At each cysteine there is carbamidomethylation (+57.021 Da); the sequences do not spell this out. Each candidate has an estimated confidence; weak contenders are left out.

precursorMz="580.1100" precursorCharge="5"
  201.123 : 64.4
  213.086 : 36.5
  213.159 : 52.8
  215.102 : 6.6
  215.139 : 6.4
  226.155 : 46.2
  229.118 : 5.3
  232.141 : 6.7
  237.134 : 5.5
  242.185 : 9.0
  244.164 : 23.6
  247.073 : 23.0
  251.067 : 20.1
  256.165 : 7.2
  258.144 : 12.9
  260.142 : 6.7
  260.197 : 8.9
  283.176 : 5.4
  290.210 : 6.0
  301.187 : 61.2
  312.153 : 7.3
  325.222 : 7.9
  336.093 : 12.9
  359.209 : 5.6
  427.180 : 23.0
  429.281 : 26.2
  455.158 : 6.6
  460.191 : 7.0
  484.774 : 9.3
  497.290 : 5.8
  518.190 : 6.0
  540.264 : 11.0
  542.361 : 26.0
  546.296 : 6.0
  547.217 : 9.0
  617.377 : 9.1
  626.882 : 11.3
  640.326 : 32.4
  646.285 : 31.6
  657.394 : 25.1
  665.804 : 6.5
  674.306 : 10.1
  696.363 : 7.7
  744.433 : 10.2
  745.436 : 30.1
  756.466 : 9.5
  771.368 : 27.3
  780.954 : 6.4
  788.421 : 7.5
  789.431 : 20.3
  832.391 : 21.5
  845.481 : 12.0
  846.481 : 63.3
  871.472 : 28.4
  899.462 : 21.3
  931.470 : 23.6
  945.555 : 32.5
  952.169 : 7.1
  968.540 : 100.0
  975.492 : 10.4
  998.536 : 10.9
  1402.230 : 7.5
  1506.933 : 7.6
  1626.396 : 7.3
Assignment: VKGDMDVSLPKVEGDMKVPDVDIKGPK
Reliability: good
PTMs: none
Calculated monoisotopic mass: 2895.5086 Da
Mass error: +1.7 ppm
Matched intensity: 41%
Organism: Homo sapiens
Precursor neutral mass: 2895.514 Da
Residues the ladder does not order: V1-M5, V7-S8, L9-V18, P26-K27
Ions assigned:
  201.123 : 64.4 unassigned
  213.086 : 36.5 unassigned
  213.159 : 52.8 unassigned
  215.102 : 6.6 unassigned
  215.139 : 6.4 unassigned
  226.155 : 46.2 y2-H2O
  229.118 : 5.3 unassigned
  232.141 : 6.7 unassigned
  237.134 : 5.5 unassigned
  242.185 : 9.0 unassigned
  244.164 : 23.6 y2
  247.073 : 23.0 unassigned
  251.067 : 20.1 unassigned
  256.165 : 7.2 unassigned
  258.144 : 12.9 unassigned
  260.142 : 6.7 unassigned
  260.197 : 8.9 unassigned
  283.176 : 5.4 y3-H2O
  290.210 : 6.0 unassigned
  301.187 : 61.2 y3
  312.153 : 7.3 int. VPD
  325.222 : 7.9 int. PKV
  336.093 : 12.9 unassigned
  359.209 : 5.6 int. MKV
  427.180 : 23.0 int. PDVD
  429.281 : 26.2 y4
  455.158 : 6.6 unassigned
  460.191 : 7.0 unassigned
  484.774 : 9.3 y9 2+
  497.290 : 5.8 unassigned
  518.190 : 6.0 unassigned
  540.264 : 11.0 int. PDVDI
  542.361 : 26.0 y5
  546.296 : 6.0 unassigned
  547.217 : 9.0 unassigned
  617.377 : 9.1 unassigned
  626.882 : 11.3 unassigned
  640.326 : 32.4 unassigned
  646.285 : 31.6 b6
  657.394 : 25.1 y6
  665.804 : 6.5 unassigned
  674.306 : 10.1 unassigned
  696.363 : 7.7 unassigned
  744.433 : 10.2 unassigned
  745.436 : 30.1 unassigned
  756.466 : 9.5 y7
  771.368 : 27.3 unassigned
  780.954 : 6.4 unassigned
  788.421 : 7.5 unassigned
  789.431 : 20.3 y22 3+
  832.391 : 21.5 b8
  845.481 : 12.0 unassigned
  846.481 : 63.3 unassigned
  871.472 : 28.4 y8
  899.462 : 21.3 unassigned
  931.470 : 23.6 unassigned
  945.555 : 32.5 unassigned
  952.169 : 7.1 unassigned
  968.540 : 100.0 y9
  975.492 : 10.4 unassigned
  998.536 : 10.9 unassigned
  1402.230 : 7.5 unassigned
  1506.933 : 7.6 unassigned
  1626.396 : 7.3 unassigned

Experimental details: organism=Homo sapiens. The sample: material: colon mucosa biopsy (sigmoid); clinical group: ulcerative colitis (non-inflamed tissue); method: nanoLC C18, Q Exactive Plus, positive DDA, label-free. The proteins were cleaved with trypsin. Spectra were acquired by HCD fragmentation.